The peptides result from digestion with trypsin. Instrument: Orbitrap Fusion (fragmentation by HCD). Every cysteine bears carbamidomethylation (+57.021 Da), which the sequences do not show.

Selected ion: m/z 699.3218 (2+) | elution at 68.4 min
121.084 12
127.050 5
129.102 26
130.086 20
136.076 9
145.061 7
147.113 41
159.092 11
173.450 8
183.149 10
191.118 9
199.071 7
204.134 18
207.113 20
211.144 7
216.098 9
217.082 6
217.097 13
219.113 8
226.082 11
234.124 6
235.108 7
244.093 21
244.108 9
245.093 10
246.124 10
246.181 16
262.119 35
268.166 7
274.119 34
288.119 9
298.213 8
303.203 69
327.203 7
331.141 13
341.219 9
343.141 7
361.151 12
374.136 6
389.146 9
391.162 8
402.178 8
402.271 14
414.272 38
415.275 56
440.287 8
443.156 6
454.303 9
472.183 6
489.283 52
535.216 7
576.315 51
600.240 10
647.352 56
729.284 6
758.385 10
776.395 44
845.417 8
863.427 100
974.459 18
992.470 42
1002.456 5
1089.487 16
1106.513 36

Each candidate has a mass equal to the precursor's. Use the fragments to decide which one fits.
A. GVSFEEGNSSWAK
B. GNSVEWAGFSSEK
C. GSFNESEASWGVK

Candidate C: GSFNESEASWGVK. The counts of b and y ions that match are 1 for A, 1 for B and 12 for C.

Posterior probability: 0.99
Fragment ions:
* 863.43 = y8
* 303.20 = y3
* 647.35 = y6
* 489.28 = y4
* 576.32 = y5
* 776.40 = y7
* 992.47 = y9
* 147.11 = y1
* 1106.51 = y10
* 262.12 = int(FN)
* 274.12 = b3-H2O
* 129.10 = y1-H2O
* 244.09 = int(NE)
* 207.11 = int(SF-CO)
* 130.09 = y1-NH3
* 974.46 = y9-H2O
* 246.18 = y2
* 1089.49 = y10-NH3
* 217.10 = int(SF-H2O)
* 331.14 = int(SWG)
* 226.08 = int(NE-H2O)
* 159.09 = Imm-W
* 758.39 = y7-H2O
* 244.11 = int(WG)
* 216.10 = int(NE-CO)
* 389.15 = b4-NH3
* 288.12 = int(SEA)
* 402.18 = int(ASWG)
* 391.16 = int(FNE)
* 845.42 = y8-H2O
* 235.11 = int(SF)
* 535.22 = b5
* 145.06 = b2
* 199.07 = int(ES-H2O)
* 234.12 = int(FN-CO)
* 217.08 = int(ES)
* 127.05 = b2-H2O